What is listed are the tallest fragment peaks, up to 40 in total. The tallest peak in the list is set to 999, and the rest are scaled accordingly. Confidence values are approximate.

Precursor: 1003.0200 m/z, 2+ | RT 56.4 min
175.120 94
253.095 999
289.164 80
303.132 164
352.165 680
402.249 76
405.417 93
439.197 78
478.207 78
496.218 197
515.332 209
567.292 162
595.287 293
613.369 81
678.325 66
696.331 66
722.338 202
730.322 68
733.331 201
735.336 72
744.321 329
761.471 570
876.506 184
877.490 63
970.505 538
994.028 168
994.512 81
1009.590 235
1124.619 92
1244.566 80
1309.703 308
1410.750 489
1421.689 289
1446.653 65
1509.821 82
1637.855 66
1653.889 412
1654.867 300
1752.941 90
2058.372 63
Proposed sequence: DHVSGVTGQTFN[+0.9840]FVLINR
Probability correct: 99%
Could also be: none
Calculated monoisotopic mass: 2004.0065 Da
Intensity explained: 65%
Protein match: DNA oxidative demethylase ALKBH2 (ALKBH2, Q6NS38)
Residues: 143-160
Protein's organism: Homo sapiens
Observed mass: 2004.025 Da
Annotation:
175.120 94 y1
253.095 999 b2
289.164 80 y2
303.132 164 ?
352.165 680 b3
402.249 76 y3
405.417 93 ?
439.197 78 b4
478.207 78 b5-H2O
496.218 197 b5
515.332 209 y4
567.292 162 a6
595.287 293 b6
613.369 81 ?
678.325 66 b7-H2O
696.331 66 b7
722.338 202 ?
730.322 68 ?
733.331 201 ?
735.336 72 ?
744.321 329 ?
761.471 570 y6
876.506 184 y7
877.490 63 ?
970.505 538 ?
994.028 168 ?
994.512 81 prec-NH3 2+
1009.590 235 ?
1124.619 92 y9
1244.566 80 b12
1309.703 308 y11
1410.750 489 y12
1421.689 289 ?
1446.653 65 ?
1509.821 82 y13
1637.855 66 ?
1653.889 412 y15
1654.867 300 ?
1752.941 90 y16
2058.372 63 ?

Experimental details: The sample analysed here came from Homo sapiens. Proteolysis: trypsin. Fragmentation was done with HCD.